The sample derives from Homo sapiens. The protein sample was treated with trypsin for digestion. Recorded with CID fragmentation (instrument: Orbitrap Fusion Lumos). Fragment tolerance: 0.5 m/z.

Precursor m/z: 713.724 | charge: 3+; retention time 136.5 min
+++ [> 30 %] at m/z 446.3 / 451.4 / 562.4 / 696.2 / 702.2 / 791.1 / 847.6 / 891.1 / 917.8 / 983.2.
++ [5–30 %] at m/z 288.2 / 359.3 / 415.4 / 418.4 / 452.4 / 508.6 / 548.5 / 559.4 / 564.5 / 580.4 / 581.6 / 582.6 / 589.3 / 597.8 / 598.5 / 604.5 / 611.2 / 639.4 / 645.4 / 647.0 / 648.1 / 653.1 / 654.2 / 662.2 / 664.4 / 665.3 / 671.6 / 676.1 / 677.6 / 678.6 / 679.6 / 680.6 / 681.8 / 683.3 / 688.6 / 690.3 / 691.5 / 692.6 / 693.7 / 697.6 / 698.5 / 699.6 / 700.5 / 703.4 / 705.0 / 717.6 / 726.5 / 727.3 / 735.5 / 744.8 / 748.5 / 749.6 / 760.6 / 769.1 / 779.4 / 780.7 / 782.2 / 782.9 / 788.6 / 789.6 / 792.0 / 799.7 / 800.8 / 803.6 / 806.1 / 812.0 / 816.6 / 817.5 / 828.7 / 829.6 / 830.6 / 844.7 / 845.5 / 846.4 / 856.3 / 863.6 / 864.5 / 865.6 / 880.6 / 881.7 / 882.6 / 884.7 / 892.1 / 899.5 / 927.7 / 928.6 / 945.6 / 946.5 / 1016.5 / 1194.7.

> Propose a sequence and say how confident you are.
(tmtpro)-LSVLYNEAQEELSALR
Confidence: secure

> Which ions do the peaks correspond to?
288.2 = y2+, 359.3 = y3+, 418.4 = b1+, 446.3 = y4+, 559.4 = y5+, 562.4 = b7++, 564.5 = y10-H2O++, 604.5 = b3+, 662.2 = b9++, 688.6 = y6+, 717.6 = b4+ or b10-H2O++, 726.5 = b10++, 791.1 = b11++, 817.5 = y7+, 847.6 = b12++, 880.6 = b5+, 881.7 = b5+ isotope, 891.1 = b13++, 917.8 = b14-H2O++, 945.6 = y8+, 946.5 = y8+ isotope, 983.2 = b15++, 1016.5 = y9+, 1194.7 = b8+

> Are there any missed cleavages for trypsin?
No missed sites.

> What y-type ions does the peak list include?
y2, y3, y4, y5, y6, y7, y8 and y9.

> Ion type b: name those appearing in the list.
b1, b3, b5, b7, b8, b9, b10, b11, b12, b13 and b15.